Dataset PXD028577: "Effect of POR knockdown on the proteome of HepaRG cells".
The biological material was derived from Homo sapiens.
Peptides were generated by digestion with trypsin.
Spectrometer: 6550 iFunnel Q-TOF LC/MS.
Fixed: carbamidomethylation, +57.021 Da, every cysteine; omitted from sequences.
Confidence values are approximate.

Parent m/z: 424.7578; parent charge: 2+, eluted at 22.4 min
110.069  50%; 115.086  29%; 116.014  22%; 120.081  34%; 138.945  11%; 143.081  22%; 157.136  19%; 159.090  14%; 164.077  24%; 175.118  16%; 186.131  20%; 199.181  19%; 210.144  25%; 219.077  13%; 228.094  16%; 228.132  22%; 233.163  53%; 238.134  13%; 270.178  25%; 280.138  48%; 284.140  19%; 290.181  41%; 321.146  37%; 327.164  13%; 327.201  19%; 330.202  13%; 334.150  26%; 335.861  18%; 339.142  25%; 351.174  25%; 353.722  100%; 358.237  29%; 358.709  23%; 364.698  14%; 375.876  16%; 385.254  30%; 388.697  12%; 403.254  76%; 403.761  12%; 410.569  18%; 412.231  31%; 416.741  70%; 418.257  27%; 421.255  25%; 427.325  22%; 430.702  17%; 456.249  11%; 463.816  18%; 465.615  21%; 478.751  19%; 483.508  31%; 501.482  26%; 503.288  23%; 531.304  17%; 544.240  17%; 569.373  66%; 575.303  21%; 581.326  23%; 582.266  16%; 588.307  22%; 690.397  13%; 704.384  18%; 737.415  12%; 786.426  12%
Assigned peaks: 110.069 imm H, 115.086 a1+, 143.081 b1+, 175.118 y1+, 280.138 b2+, 351.174 b3+, 353.722 y6++, 385.254 y3+, 569.373 y5+
Top hit: [+43.0058]-VHAIPLR [0.85]
Modified residues: carbamylation on the N-terminus
Molecular formula: C38H65N13O9
Share of listed intensity explained: 24%
Backbone bonds with an ion: 5 of 6
Observed mass: 847.501 Da